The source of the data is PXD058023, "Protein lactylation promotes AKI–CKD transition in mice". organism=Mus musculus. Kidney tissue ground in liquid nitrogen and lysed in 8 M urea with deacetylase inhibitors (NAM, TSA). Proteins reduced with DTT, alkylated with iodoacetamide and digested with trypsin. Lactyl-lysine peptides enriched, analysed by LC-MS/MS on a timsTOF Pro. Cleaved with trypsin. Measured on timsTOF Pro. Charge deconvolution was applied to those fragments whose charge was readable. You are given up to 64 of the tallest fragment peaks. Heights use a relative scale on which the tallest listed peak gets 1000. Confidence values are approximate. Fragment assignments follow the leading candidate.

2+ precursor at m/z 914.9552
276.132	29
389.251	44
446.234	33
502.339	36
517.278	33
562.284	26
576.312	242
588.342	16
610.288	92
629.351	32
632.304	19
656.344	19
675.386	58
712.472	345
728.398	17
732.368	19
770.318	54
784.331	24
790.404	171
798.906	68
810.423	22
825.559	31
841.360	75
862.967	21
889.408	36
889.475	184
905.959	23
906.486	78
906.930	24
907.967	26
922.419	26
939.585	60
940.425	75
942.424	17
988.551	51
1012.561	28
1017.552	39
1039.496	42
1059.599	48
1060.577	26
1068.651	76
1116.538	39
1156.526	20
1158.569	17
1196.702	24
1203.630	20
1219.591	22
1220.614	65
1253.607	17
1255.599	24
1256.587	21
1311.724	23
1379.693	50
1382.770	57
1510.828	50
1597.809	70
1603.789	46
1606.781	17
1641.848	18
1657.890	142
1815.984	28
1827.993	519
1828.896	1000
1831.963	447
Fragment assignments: y6+ = 576.312, y7+ +V = 675.386, y8+ +D = 790.404, y9+ +V = 889.475, y10+ +V = 988.551, y11+ +A = 1059.599, y12+ +C(cam) = 1219.591, y14++ +YK(hib) = 798.906, b4+ = 610.288, b5+ +C(cam) = 770.318, b6+ +A = 841.360, b7+ +V = 940.425, b8+ +V = 1039.496, b10+ +DV = 1253.607, b7-H2O+ = 922.419, p-H2O++ = 905.959, p+ = 1828.896
Sequence: MTYK(hib)C(cam)AVVDVPFGGAK
Confidence: 90%
Precursor error: +3.2 ppm; Cleavages seen: 8 of 15; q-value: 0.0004; Taxon: Mus musculus; Precursor neutral mass: 1827.896 Da; Cleavage: one end was not made by the enzyme